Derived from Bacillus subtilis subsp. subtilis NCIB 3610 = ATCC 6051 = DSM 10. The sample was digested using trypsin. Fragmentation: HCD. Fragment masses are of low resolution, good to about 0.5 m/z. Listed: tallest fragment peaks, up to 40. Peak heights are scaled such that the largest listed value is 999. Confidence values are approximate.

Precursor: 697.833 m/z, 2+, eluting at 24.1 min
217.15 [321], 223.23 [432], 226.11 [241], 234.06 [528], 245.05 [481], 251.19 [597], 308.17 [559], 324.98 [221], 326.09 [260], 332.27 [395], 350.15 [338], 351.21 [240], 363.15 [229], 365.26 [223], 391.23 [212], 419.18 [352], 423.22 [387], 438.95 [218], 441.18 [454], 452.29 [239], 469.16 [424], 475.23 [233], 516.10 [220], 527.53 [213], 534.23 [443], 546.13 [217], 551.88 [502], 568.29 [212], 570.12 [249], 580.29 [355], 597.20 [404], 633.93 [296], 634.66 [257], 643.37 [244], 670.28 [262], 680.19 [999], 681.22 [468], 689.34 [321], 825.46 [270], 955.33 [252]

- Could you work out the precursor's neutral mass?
  The neutral mass is 1393.651 Da, from (m/z − 1.00728) × 2.

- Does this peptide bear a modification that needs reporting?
  Yes; cyclisation to pyroglutamate on the N-terminus.

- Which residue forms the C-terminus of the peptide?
  Lysine, written K.

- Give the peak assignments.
  332.27: y3 +NAK, 469.16: y4 +H, 597.20: y5 +Q, 825.46: y7 +EV, 326.09: b3 +[Gln->pyro-Glu]-QLT, 441.18: b4 +D, 570.12: b5 +E, 452.29: y4-NH3, 308.17: b3-H2O, 423.22: b4-H2O

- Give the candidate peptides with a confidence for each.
  [Gln->pyro-Glu]-QLTDEEVQHNAK
Confidence in the match: 99%
Alternative assignments: none close

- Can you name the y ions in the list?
  y3, y4, y5 and y7.